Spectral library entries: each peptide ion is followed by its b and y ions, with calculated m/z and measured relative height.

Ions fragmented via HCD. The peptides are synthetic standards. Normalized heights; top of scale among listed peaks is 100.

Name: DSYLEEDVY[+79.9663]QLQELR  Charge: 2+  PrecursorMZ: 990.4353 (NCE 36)
175.119	83	y1
203.066	21	b2
288.203	89	y2
366.130	88	b3
417.246	58	y3
479.214	19	b4
545.304	59	y4
608.256	6	b5
658.388	51	y5
786.447	47	y6
1029.476	100	y7
1128.545	77	y8
1243.572	69	y9
1372.614	27	y10
1501.657	17	y11

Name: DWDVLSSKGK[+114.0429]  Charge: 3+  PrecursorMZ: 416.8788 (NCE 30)
261.156	17	y1
302.114	77	b2
318.177	22	y2
367.214	5	y6²⁺
417.140	51	b3
446.272	14	y3
516.209	7	b4
533.304	31	y4
567.301	2	y9²⁺
620.336	100	y5
733.420	62	y6

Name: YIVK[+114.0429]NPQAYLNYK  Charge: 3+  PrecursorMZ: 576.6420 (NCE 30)
147.113	12	y1
277.155	68	b2
310.176	21	y2
350.687	3	y5²⁺
366.706	2	b5²⁺
376.223	8	b3
415.232	4	b6²⁺
424.219	30	y3
498.761	69	y8²⁺
514.780	2	b8²⁺
537.303	26	y4
555.783	3	y9²⁺
596.311	2	b9²⁺
618.361	9	b4
676.852	19	y10²⁺
700.366	48	y5
726.386	35	y11²⁺
732.404	16	b5
771.404	100	y6
782.928	3	y12²⁺
899.462	14	y7
996.515	80	y8
1028.552	3	b8
1110.558	39	y9

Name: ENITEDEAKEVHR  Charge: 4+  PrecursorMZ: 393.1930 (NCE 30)
156.593	8	y2²⁺
175.119	60	y1
206.127	16	y3²⁺
244.093	11	b2
247.145	7	y6³⁺
290.159	3	y7³⁺
312.178	51	y2
328.502	6	y8³⁺
334.696	20	y5²⁺
370.214	44	y6²⁺
411.246	37	y3
434.735	21	y7²⁺
458.225	5	b4
492.249	100	y8²⁺
540.289	77	y4
556.770	50	y9²⁺
607.294	51	y10²⁺
668.384	26	y5
739.421	20	y6
868.464	6	y7
983.490	6	y8

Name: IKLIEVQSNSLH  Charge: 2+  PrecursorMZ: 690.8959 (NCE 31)
156.077	100	y1
242.186	69	b2
269.161	14	y2
355.270	53	b3
356.193	20	y3
468.354	12	b4
470.236	10	y4
557.268	29	y5
597.397	10	b5
634.354	53	y11²⁺
685.326	28	y6
696.465	11	b6
784.395	41	y7
824.524	5	b7
913.437	76	y8
1026.521	68	y9
1112.631	11	b10
1139.605	95	y10
1225.715	16	b11

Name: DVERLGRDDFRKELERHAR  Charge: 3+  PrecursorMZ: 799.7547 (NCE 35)
175.119	59	y1
215.103	4	b2
246.156	7	y2
344.145	3	b3
383.215	15	y3
471.244	9	b8²⁺
500.246	3	b4
528.757	8	b9²⁺
539.316	9	y4
668.359	6	y5
671.379	100	y10²⁺
680.342	5	b11²⁺
728.892	35	y11²⁺
744.389	5	b12²⁺
781.443	4	y6
786.406	30	y12²⁺
826.453	12	b7
929.974	4	b15²⁺
941.480	20	b8
1056.507	11	b9

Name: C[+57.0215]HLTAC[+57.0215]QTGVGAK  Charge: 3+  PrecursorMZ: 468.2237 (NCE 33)
147.113	43	y1
216.134	2	y5²⁺
218.150	18	y2
256.618	6	b4²⁺
266.658	3	y6²⁺
275.171	73	y3
292.136	8	b5²⁺
298.097	82	b2
372.152	4	b6²⁺
374.240	19	y4
410.703	3	y8²⁺
411.181	51	b3
431.261	86	y5
486.705	4	b8²⁺
512.229	48	b4
532.309	100	y6
583.266	68	b5
660.367	23	y7
743.296	20	b6
820.398	6	y8
871.355	6	b7

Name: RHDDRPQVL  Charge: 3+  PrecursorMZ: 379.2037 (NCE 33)
132.102	27	y1
147.587	12	b2²⁺
205.101	4	b3²⁺
231.170	3	y2
262.614	2	b4²⁺
294.167	7	b2
340.665	21	b5²⁺
364.208	1	y6²⁺
389.191	20	b6²⁺
409.194	24	b3
453.220	100	b7²⁺
502.755	3	b8²⁺
524.221	22	b4
680.322	2	b5
727.410	2	y6
777.375	1	b6
905.434	2	b7

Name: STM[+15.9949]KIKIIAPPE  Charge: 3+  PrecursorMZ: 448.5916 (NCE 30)
148.060	41	y1
189.087	23	b2
245.113	74	y2
336.122	4	b3
342.166	25	y3
384.237	1	y7²⁺
409.744	4	b7²⁺
464.217	2	b4
466.286	9	b8²⁺
501.804	100	b9²⁺
550.331	14	b10²⁺
577.301	9	b5
705.396	3	b6
818.480	3	b7
1002.602	2	b9

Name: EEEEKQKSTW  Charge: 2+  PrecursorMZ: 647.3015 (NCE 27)
205.097	93	y1
259.092	71	b2
306.145	100	y2
388.135	21	b3
389.216	7	y6²⁺
393.177	23	y3
453.738	16	y7²⁺
494.733	5	b8²⁺
517.178	20	b4
518.259	78	y8²⁺
521.272	46	y4
545.257	65	b9²⁺
582.780	56	y9²⁺
645.273	12	b5
649.330	51	y5
773.331	32	b6
777.425	64	y6
901.426	46	b7
906.468	56	y7
988.458	47	b8
1035.510	55	y8
1089.506	34	b9

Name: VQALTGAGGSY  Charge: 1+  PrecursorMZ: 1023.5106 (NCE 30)
228.134	52	b2
269.113	13	y2
299.171	100	b3
326.135	11	y3
412.255	12	b4
454.193	9	y5
511.215	21	y6
513.303	14	b5
570.325	12	b6
612.262	39	y7
641.362	13	b7
725.346	16	y8

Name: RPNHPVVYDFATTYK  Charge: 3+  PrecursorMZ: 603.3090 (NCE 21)
253.135	4	b4²⁺
351.196	100	b6²⁺
400.730	63	b7²⁺
482.262	15	b8²⁺
504.737	4	y8²⁺
505.263	59	b4
512.271	4	y4
539.775	19	b9²⁺
583.309	4	y5
613.309	7	b10²⁺
648.828	7	b11²⁺
652.332	70	y11²⁺
701.384	7	b6
730.377	11	y6
845.404	19	y7
1008.467	33	y8
1107.536	44	y9

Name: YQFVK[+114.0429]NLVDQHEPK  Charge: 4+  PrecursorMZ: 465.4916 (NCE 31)
147.113	26	y1
187.108	11	y3²⁺
244.166	84	y2
255.637	5	y4²⁺
292.129	100	b2
319.666	10	y5²⁺
373.208	5	y3
377.180	20	y6²⁺
426.714	62	y7²⁺
439.198	45	b3
441.233	4	y10³⁺
474.256	6	y11³⁺
483.256	20	y8²⁺
504.269	14	b7²⁺
510.267	17	y4
523.279	13	y12³⁺
538.266	15	b4
539.267	6	b12³⁺
540.278	29	y9²⁺
638.326	18	y5
661.347	15	y10²⁺
710.881	6	y11²⁺
753.353	59	y6
852.421	30	y7
965.505	5	y8
1079.548	5	y9